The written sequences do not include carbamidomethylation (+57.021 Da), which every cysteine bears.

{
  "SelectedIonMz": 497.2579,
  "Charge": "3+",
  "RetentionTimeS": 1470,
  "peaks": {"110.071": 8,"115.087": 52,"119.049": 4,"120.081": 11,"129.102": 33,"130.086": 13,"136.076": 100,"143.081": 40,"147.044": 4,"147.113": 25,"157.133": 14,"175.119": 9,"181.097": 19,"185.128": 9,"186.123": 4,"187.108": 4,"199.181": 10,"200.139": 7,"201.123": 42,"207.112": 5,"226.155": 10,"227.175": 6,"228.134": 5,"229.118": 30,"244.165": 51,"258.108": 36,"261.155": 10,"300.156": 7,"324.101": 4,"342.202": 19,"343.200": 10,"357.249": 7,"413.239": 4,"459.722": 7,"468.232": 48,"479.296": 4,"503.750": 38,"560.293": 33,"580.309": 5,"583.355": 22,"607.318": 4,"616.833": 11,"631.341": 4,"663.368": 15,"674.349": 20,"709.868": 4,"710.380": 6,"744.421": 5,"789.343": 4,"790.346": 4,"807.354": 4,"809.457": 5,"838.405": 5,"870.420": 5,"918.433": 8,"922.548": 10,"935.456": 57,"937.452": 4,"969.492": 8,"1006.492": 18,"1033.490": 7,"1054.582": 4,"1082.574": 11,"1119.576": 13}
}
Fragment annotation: y1+ +K at 147.11; y2+ +N at 261.16; y6+ at 838.41; y7+ +P at 935.46; y7++ at 468.23; y8+ +A at 1006.49; y8++ at 503.75; y9+ +L at 1119.58; y9++ at 560.29; y10++ +I at 616.83; y11++ +D at 674.35; y12++ +A at 709.87; b2+ +AA at 143.08; b3+ +D at 258.11; y1-H2O+ at 129.10; y1-NH3+ at 130.09; y7-NH3+ at 918.43; y7-NH3++ at 459.72; a2+ at 115.09; int(LA-CO) at 157.13; int(LA) at 185.13; int(IL-CO) at 199.18; int(DI-CO) at 201.12; int(IL) at 227.18; int(DI) at 229.12; int(ADI) at 300.16; int(DIL) at 342.20; int(ADIL) at 413.24; imm Y at 136.08
ID: AADILAPYREENK
Reliability: very strong, 99%
Modified residues: none
Formula: C65H104N18O22
Share of listed intensity explained: 71%
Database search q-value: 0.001
Measured neutral mass: 1488.752 Da
Order taken from the database: Y8-E11

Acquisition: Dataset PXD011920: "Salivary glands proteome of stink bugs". Salivary glands of four mature females per species dissected, sonicated in extraction buffer, centrifuged; reduced, alkylated, 2D Clean-Up Kit, in-solution trypsin digestion; nanoLC-ESI Q Exactive Plus, positive mode. Sample conditions: material: salivary glands (mature females); extract: soluble protein, trypsin digest. Proteins were cut into peptides with trypsin. Data acquired on Q Exactive Plus.